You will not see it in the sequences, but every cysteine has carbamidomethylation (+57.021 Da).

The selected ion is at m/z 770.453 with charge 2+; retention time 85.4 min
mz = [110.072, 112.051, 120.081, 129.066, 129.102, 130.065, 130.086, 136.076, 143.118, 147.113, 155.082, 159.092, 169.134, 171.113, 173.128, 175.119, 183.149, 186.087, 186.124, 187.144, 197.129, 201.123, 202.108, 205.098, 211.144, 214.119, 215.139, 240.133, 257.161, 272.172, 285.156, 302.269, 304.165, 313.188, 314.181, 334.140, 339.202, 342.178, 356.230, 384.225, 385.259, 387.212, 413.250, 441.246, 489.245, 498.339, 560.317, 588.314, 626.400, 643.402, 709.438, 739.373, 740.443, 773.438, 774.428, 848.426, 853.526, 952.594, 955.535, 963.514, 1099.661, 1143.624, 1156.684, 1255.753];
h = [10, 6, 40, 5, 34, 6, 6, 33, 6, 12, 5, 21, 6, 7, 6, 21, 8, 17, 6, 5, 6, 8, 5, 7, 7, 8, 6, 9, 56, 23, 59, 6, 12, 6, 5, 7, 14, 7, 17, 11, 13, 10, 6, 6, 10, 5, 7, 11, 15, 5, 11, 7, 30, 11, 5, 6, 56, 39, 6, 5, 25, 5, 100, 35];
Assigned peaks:
175.119 y1 +R
272.172 y2 +P
385.259 y3 +L
498.339 y4 +I
626.400 y6 +GA
740.443 y7 +N
853.526 y8 +I
952.594 y9 +V
1099.661 y10 +F
1156.684 y11 +G
1255.753 y12 +V
129.066 b2 +AG
186.087 b3 +G
285.156 b4 +V
384.225 b5 +V
441.246 b6 +G
588.314 b7 +F
257.161 a4
356.230 a5
413.250 a6
560.317 a7
183.149 int(LP-CO)
205.098 int(GF)
211.144 int(LP)
214.119 int(GGV)
304.165 int(VGF)
313.188 int(GGVV)
120.081 immonium F
Putative peptide: AGGVVGFVINGAILPR
Est. probability: 99%
Mods: none
Molecular formula: C71H118N20O18
Theoretical neutral mass: 1538.8933 Da
Explained intensity: 67%
Backbone bonds with an ion: 13 of 15
Protein: Uncharacterized protein (Esi_0280_0004, D7FUV5)
Taxon: Ectocarpus siliculosus

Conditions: The material is from Ectocarpus siliculosus. Recorded for this sample: strain: Ec32; material: histones from isolated nuclei; extract: acid-extracted histones, SDS-PAGE gel band, protease digest. Digest: trypsin. Mass spectrometer: Q Exactive HF-X. Fragmentation method: HCD.